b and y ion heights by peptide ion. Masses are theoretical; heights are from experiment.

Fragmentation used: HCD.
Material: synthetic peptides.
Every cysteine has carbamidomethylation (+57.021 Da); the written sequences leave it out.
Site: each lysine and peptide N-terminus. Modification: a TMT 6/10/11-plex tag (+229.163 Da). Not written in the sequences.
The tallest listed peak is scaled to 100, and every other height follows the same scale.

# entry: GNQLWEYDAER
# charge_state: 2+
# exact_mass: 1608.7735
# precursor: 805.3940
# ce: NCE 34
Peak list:
175.119 ... 63 <y1>; 287.192 ... 11 <b1>; 304.162 ... 4 <y2>; 375.199 ... 100 <y3>; 401.235 ... 16 <b2>
490.226 ... 5 <y4>; 529.293 ... 39 <b3>; 642.377 ... 40 <b4>; 653.289 ... 17 <y5>; 782.332 ... 6 <y6>
828.457 ... 17 <b5>; 957.499 ... 18 <b6>; 968.411 ... 9 <y7>; 1081.495 ... 5 <y8>; 1120.562 ... 3 <b7>
1209.553 ... 2 <y9>; 1235.589 ... 14 <b8>; 1306.627 ... 2 <b9>; 1323.596 ... 2 <y10>; 1435.669 ... 4 <b10>
$$$$

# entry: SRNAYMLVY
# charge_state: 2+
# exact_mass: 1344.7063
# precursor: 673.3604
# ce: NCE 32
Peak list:
182.081 ... 10 <y1>; 281.150 ... 9 <y2>; 329.695 ... 3 <b4++>; 411.227 ... 12 <b5++>; 473.303 ... 1 <b2>
476.747 ... 69 <b6++>; 533.289 ... 100 <b7++>; 582.823 ... 48 <b8++>; 658.383 ... 2 <b4>; 821.447 ... 11 <b5>
952.487 ... 35 <b6>; 1029.519 ... 1 <y8>; 1065.571 ... 37 <b7>; 1164.640 ... 5 <b8>
$$$$

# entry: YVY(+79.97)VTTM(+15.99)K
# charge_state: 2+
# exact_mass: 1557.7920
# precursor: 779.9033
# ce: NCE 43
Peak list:
376.276 ... 37 <y1>; 393.234 ... 100 <b1>; 492.302 ... 54 <b2>; 523.311 ... 2 <y2>; 624.359 ... 2 <y3>
725.406 ... 2 <y4>; 735.332 ... 35 <b3>; 834.400 ... 13 <b4>; 935.448 ... 5 <b5>; 1036.495 ... 1 <b6>
$$$$

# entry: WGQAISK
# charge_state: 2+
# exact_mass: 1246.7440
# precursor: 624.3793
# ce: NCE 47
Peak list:
376.276 ... 62 <y1>; 416.250 ... 65 <b1>; 463.308 ... 94 <y2>; 473.271 ... 50 <b2>; 576.392 ... 26 <y3>
601.330 ... 100 <b3>; 647.429 ... 20 <y4>; 672.367 ... 55 <b4>; 775.488 ... 3 <y5>; 785.451 ... 11 <b5>
832.509 ... 16 <y6>; 872.483 ... 2 <b6>
$$$$

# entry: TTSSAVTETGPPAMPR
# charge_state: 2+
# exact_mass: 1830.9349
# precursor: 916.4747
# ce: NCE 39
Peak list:
175.119 ... 29 <y1>; 272.172 ... 76 <y2>; 331.218 ... 95 <b1>; 403.212 ... 25 <y3>; 432.266 ... 48 <b2>
474.249 ... 6 <y4>; 519.298 ... 41 <b3>; 571.302 ... 12 <y5>; 606.330 ... 60 <b4>; 668.355 ... 51 <y6>
677.367 ... 100 <b5>; 725.376 ... 47 <y7>; 776.435 ... 81 <b6>; 826.424 ... 75 <y8>; 877.483 ... 33 <b7>
955.467 ... 20 <y9>; 1006.525 ... 29 <b8>; 1056.514 ... 34 <y10>; 1107.573 ... 18 <b9>; 1155.583 ... 21 <y11>
1164.595 ... 39 <b10>; 1226.620 ... 18 <y12>; 1261.647 ... 2 <b11>; 1313.652 ... 20 <y13>; 1400.684 ... 22 <y14>
1429.737 ... 4 <b13>; 1501.732 ... 25 <y15>; 1560.778 ... 2 <b14>
$$$$

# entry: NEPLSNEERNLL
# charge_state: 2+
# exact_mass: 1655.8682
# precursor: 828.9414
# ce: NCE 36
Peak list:
132.102 ... 1 <y1>; 245.186 ... 3 <y2>; 344.213 ... 66 <b1>; 473.256 ... 100 <b2>; 515.330 ... 25 <y4>
570.308 ... 13 <b3>; 644.373 ... 32 <y5>; 649.831 ... 20 <b9++>; 683.393 ... 27 <b4>; 706.852 ... 12 <b10++>
763.394 ... 8 <b11++>; 770.425 ... 14 <b5>; 773.415 ... 14 <y6>; 884.468 ... 12 <b6>; 887.458 ... 5 <y7>
974.490 ... 10 <y8>; 1013.510 ... 14 <b7>; 1087.574 ... 3 <y9>; 1142.553 ... 8 <b8>; 1184.627 ... 48 <y10>
1313.670 ... 6 <y11>
$$$$

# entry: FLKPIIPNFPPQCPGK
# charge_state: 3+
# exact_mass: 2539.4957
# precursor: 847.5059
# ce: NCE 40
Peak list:
265.679 ... 5 <y3++>; 376.276 ... 59 <y1>; 377.239 ... 14 <b1>; 424.294 ... 19 <b3++>; 433.297 ... 12 <y2>
458.250 ... 8 <y6++>; 472.820 ... 7 <b4++>; 490.323 ... 17 <b2>; 506.776 ... 37 <y7++>; 529.362 ... 72 <b5++>
530.350 ... 100 <y3>; 585.904 ... 44 <b6++>; 690.381 ... 36 <y4>; 691.452 ... 30 <b8++>; 764.986 ... 5 <b9++>
818.439 ... 11 <y5>; 915.492 ... 40 <y6>; 944.633 ... 6 <b4>; 1012.545 ... 35 <y7>; 1057.717 ... 25 <b5>
1170.802 ... 19 <b6>; 1370.709 ... 4 <y10>; 1381.897 ... 5 <b8>
$$$$